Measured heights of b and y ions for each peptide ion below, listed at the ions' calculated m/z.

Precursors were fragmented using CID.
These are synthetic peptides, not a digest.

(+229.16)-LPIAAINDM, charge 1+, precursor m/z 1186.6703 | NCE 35
343.254 [0.07] <b1>
440.307 [0.03] <b2>
553.391 [0.16] <b3>
563.249 [0.04] <y5>
624.428 [0.28] <b4>
634.286 [0.02] <y6>
695.465 [0.56] <b5>
808.549 [0.48] <b6>
844.423 [0.43] <y8>
922.592 [0.24] <b7>
1037.619 [1.00] <b8>

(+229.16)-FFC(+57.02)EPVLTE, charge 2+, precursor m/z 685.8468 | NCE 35
249.108 [0.53] <y2>
362.192 [0.32] <y3>
524.307 [0.16] <b2>
558.313 [0.63] <y5>
813.380 [0.53] <b4>
847.387 [0.11] <y7>
994.455 [0.05] <y8>
1009.501 [0.79] <b6>
1122.586 [1.00] <b7>
1223.633 [0.11] <b8>

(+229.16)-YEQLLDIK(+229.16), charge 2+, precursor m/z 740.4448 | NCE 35
376.276 [0.15] <y1>
393.234 [0.06] <b1>
489.360 [0.89] <y2>
522.276 [0.18] <b2>
604.387 [0.17] <y3>
650.335 [0.17] <b3>
717.471 [0.20] <y4>
763.419 [0.17] <b4>
830.555 [0.09] <y5>
876.503 [0.15] <b5>
958.613 [0.10] <y6>
991.530 [1.00] <b6>
1087.656 [0.09] <y7>
1104.614 [0.10] <b7>

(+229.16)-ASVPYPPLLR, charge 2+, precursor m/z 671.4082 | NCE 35
301.207 [0.10] <b1>
388.239 [0.30] <b2>
487.308 [0.38] <b3>
498.340 [0.02] <y4>
584.361 [0.03] <b4>
595.393 [0.12] <y5>
747.424 [0.32] <b5>
758.456 [0.03] <y6>
844.477 [0.01] <b6>
855.509 [1.00] <y7>
954.577 [0.09] <y8>
1041.609 [0.19] <y9>
1054.613 [0.06] <b8>
1167.698 [0.08] <b9>

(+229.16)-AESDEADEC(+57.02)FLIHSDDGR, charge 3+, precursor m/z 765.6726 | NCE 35
232.140 [0.18] <y2>
301.207 [0.02] <b1>
343.646 [0.07] <y6++>
347.167 [0.12] <y3>
400.188 [0.07] <y7++>
430.250 [0.03] <b2>
462.194 [0.05] <y4>
517.282 [0.03] <b3>
530.265 [0.08] <y9++>
549.226 [0.26] <y5>
610.280 [0.12] <y10++>
632.309 [0.16] <b4>
674.801 [0.13] <y11++>
686.285 [0.65] <y6>
732.315 [0.10] <y12++>
799.369 [0.29] <y7>
832.389 [0.19] <b6>
873.896 [0.20] <b13++>
912.453 [0.15] <y8>
917.412 [0.08] <b14++>
933.384 [0.03] <y16++>
947.416 [0.24] <b7>
974.925 [0.34] <b15++>
997.905 [0.01] <y17++>
1032.439 [1.00] <b16++>
1059.522 [0.08] <y9>
1060.949 [0.04] <b17++>
1076.458 [0.15] <b8>
1219.552 [0.03] <y10>
1236.489 [0.09] <b9>
1383.557 [0.07] <b10>
1496.641 [0.08] <b11>
1609.725 [0.07] <b12>